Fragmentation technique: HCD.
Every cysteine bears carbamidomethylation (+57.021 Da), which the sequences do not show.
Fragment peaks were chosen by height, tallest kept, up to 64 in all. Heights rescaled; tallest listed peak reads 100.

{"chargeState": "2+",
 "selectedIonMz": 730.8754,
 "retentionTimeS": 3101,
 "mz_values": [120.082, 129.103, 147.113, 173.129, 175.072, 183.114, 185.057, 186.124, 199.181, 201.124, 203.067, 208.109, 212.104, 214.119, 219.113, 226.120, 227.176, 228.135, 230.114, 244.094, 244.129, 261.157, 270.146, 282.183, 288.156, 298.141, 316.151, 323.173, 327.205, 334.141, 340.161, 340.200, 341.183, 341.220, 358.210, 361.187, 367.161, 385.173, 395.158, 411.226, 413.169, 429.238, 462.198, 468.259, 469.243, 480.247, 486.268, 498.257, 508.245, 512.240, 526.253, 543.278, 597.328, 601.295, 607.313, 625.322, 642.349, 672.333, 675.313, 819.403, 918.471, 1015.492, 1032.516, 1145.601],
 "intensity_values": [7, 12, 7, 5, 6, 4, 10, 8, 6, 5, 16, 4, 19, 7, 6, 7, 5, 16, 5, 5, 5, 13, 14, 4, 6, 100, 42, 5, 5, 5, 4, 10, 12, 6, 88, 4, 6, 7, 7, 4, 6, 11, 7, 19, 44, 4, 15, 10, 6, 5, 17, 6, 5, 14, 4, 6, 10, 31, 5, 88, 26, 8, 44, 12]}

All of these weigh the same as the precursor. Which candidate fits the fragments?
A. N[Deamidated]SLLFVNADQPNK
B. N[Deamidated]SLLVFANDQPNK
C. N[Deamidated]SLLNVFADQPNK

Best fit: C

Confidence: confident, 99%
Fragment ions: y1 147.113, y2 261.157, y3 358.210, y4 486.268, y5 601.295, y6 672.333, y7 819.403, y8 918.471, y9 1032.516, y10 1145.601, b2 203.067, b3 316.151, b4 429.238, b5 543.278, b6 642.349, y1-H2O 129.103, y2-NH3 244.129, y3-H2O 340.200, y3-NH3 341.183, y4-H2O 468.259, y4-NH3 469.243, y9-NH3 1015.492, y9-NH3++ 508.245, b2-H2O 185.057, b3-H2O 298.141, b4-H2O 411.226, b5-NH3 526.253, b6-NH3 625.322, a2 175.072, a3 288.156, internal SL-CO 173.129, internal SL-H2O 183.114, internal NV-CO 186.124, internal LL-CO 199.181, internal SL 201.124, internal PN 212.104, internal NV 214.119, internal FA 219.113, internal QP 226.120, internal LL 227.176, internal LN 228.135, internal DQ 244.094, internal LNV 327.205, internal FAD 334.141, internal QPN 340.161, internal LLN 341.220, internal NVF 361.187, internal FADQ 462.198, immonium F 120.082